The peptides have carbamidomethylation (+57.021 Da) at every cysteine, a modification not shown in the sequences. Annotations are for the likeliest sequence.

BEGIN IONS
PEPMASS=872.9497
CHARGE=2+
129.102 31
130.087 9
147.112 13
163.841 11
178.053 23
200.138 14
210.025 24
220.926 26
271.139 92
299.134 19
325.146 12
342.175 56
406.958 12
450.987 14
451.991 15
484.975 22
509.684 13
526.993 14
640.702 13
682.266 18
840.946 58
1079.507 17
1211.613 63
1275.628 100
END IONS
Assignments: none made
Interpretation: no confident match

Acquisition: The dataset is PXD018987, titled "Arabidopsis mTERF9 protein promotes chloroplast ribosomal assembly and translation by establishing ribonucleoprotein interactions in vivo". The sample comes from Arabidopsis thaliana. Recorded on Q Exactive.